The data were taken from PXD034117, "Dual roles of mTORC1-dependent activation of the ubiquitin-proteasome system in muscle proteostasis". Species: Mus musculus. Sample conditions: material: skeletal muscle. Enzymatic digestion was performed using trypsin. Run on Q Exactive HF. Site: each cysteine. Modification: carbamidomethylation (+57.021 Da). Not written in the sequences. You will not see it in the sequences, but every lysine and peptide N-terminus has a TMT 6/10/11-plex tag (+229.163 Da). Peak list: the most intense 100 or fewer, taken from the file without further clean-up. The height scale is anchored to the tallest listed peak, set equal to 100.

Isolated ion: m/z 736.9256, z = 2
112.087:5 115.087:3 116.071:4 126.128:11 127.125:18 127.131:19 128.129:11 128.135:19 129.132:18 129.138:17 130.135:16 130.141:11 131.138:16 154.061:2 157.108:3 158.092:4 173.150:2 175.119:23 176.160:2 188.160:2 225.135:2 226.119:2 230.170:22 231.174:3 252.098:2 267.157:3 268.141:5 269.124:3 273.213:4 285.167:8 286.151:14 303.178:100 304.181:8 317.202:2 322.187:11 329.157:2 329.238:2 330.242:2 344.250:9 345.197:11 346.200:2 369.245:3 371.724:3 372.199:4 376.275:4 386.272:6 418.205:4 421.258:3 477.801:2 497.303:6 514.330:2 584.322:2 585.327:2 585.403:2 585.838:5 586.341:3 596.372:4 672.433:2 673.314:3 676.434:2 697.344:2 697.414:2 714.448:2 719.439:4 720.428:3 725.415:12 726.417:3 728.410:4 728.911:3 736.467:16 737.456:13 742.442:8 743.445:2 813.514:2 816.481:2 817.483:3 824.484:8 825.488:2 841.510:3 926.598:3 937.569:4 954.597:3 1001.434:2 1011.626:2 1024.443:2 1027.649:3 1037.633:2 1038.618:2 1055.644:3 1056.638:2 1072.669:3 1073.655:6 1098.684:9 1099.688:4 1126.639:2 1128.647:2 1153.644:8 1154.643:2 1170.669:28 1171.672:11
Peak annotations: 112.087 R-NH3 immonium, 126.128 reporter ion, 127.125 reporter ion, 127.131 reporter ion, 128.129 reporter ion, 128.135 reporter ion, 129.132 reporter ion, 129.138 reporter ion, 130.135 reporter ion, 130.141 reporter ion, 131.138 reporter ion, 157.108 y1-H2O, 158.092 y1-NH3, 175.119 y1, 230.170 cleaved tag, 231.174 cleaved tag 13C, 285.167 y2-H2O, 286.151 y2-NH3, 303.178 y2, 304.181 y2 13C, 386.272 b1, 418.205 y3, 421.258 b5²⁺, 477.801 b6²⁺, 497.303 b2-NH3, 514.330 b2, 585.403 a3, 585.838 b8²⁺, 586.341 b8²⁺ 13C, 596.372 b3-NH3, 714.448 a4, 725.415 b4-NH3, 726.417 b4-NH3 13C, 728.410 p-NH3²⁺, 728.911 p-NH3²⁺ 13C, 742.442 b4, 743.445 b4 13C, 813.514 a5, 824.484 b5-NH3, 825.488 b5-NH3 13C, 841.510 b5, 926.598 a6, 937.569 b6-NH3, 954.597 b6, 1027.649 a7, 1037.633 b7-H2O, 1038.618 b7-NH3, 1055.644 b7, 1056.638 b7 13C, 1153.644 b8-NH3, 1154.643 b8-NH3 13C, 1170.669 b8, 1171.672 b8 13C
Ranking:
* RQVEVLTN[Deamidated]QR - confident
PTMs: deamidation on N8
Calculated mass: 1471.8310 Da
Mass error: +3.8 ppm
Explained intensity: 74%
Bonds covered: 8 of 9
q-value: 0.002
Protein: Desmin (Des, P31001)
Observed mass: 1471.837 Da